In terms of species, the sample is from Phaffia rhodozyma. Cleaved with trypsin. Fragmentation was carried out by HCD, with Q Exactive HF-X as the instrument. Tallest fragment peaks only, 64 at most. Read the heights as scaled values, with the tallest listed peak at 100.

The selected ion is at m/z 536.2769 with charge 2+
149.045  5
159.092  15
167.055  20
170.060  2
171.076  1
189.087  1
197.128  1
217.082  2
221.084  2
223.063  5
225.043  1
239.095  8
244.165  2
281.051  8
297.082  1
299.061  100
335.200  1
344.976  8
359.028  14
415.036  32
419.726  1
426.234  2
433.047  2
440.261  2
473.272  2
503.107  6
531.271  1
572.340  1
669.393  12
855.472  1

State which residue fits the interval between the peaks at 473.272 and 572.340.
The residue mass of valine (V) is 99.068, which matches the gap of 99.068.

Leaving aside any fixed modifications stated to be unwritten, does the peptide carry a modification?
None to report.

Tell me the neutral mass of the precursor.
1070.539 Da. Working: subtract the proton mass 1.00728 from the m/z, then multiply by 2.

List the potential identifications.
TDWPVTQPK
Est. probability: 0.99

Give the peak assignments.
159.092: immonium W; 189.087: a2; 217.082: b2; 244.165: y2; 335.200: y6^2; 419.726: y7-17^2; 473.272: y4; 572.340: y5; 669.393: y6; 855.472: y7

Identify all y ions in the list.
y2, y4, y5, y6 and y7.

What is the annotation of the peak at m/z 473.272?
The ion observed at m/z 473.272 is y4. It represents the last 4 residues (TQPK), charge 1+.